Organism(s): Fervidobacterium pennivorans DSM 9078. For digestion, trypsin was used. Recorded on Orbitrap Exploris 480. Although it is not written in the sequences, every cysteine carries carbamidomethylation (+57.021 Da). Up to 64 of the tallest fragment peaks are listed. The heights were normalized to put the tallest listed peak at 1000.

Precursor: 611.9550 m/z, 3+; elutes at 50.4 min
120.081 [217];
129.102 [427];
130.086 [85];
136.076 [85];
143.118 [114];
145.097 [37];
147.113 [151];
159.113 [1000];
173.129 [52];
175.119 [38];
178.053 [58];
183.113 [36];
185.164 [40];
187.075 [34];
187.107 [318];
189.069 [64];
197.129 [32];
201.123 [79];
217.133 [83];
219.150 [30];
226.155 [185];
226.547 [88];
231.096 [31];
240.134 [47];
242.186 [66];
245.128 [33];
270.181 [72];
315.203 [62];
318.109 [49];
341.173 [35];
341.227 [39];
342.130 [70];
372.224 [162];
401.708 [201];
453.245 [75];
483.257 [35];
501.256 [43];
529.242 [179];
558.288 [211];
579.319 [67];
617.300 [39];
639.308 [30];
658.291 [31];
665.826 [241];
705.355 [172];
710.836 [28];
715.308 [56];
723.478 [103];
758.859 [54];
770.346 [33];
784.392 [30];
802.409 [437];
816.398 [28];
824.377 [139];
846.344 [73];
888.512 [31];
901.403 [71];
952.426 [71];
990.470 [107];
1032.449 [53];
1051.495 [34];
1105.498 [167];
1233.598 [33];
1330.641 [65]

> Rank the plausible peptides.
1. SVMGEPKDGMPFGEGPAK (confident)

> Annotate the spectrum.
120.081 = imm F | 129.102 = y1-H2O | 130.086 = y1-NH3 | 147.113 = y1 | 159.113 = a2 | 187.107 = b2 | 189.069 = internal MG | 201.123 = y2-NH3 | 217.133 = internal PF-CO | 226.155 = internal PK | 245.128 = internal PF | 315.203 = y3 | 318.109 = internal MGE | 372.224 = y4 | 401.708 = y8++ | 483.257 = y5-H2O | 529.242 = internal PKDGM | 558.288 = y6 | 617.300 = y12++ | 658.291 = b13-H2O++ | 665.826 = y13++ | 705.355 = y7 | 758.859 = y15++ | 784.392 = y8-H2O | 802.409 = y8 | 824.377 = y16++ | 901.403 = b9 | 990.470 = y10 | 1032.449 = b10 | 1105.498 = y11 | 1233.598 = y12 | 1330.641 = y13

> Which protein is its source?
Dipeptidase, putative (Ferpe_1227, H9UCS2), residues 31 to 48.